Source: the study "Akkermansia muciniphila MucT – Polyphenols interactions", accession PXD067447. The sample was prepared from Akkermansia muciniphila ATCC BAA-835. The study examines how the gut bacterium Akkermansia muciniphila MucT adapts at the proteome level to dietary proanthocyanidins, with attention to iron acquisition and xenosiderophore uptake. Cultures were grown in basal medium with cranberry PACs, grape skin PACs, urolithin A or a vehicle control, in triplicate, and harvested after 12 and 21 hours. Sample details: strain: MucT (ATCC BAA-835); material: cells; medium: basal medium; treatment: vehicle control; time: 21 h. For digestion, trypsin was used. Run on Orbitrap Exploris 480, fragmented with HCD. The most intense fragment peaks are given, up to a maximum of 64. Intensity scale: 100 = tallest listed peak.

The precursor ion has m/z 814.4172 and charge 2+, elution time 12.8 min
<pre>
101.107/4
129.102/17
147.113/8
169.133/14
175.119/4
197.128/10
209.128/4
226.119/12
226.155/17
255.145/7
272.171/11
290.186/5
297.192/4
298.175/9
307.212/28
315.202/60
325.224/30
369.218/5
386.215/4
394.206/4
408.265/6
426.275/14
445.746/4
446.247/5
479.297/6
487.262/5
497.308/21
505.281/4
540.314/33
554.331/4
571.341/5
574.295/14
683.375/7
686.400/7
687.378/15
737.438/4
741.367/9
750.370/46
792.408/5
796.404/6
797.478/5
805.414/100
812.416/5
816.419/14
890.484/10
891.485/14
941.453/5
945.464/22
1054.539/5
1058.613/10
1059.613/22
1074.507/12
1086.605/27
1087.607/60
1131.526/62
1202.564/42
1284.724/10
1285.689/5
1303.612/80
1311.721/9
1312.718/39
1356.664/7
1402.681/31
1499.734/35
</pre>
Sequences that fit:
* KPVTAGEEELSTNPR (99%)
Modifications: none | Monoisotopic mass: 1626.8213 Da | Precursor error: -0.9 ppm | Share of listed intensity explained: 64% | Cleavages seen: 14 of 14 | Neutral mass: 1626.820 Da
Peaks accounted for:
ion	m/z
precursor-H2O++	805.41
y12+	1303.61
y10+	1131.53
y14++	750.37
y11+	1202.56
y14+	1499.73
y13+	1402.68
b3+	325.22
b3-H2O+	307.21
y8+	945.46
b5+	497.31
b2+	226.16
y6+	687.38
b4+	426.28
y5+	574.30
y7+	816.42
int. PV-CO	169.13
y9+	1074.51
y2+	272.17
int. PV	197.13
y14-H2O++	741.37
int. PVT	298.18
b7+	683.38
y2-NH3+	255.15
b13+	1356.66
b4-H2O+	408.27
b5-H2O+	479.30
b9+	941.45
b8+	812.42
b10+	1054.54
y4+	487.26
a1+	101.11
y3+	386.22
b6+	554.33
y1+	175.12
b2-NH3+	209.13
Apparently also in the isolation window: RAPSPAPAAAPVPQPAK (2+, m/z 813.46): y1+ 147.11, y3+ 315.20, y5+ 540.31, b10+ 890.48, b12+ 1086.61, b14+ 1311.72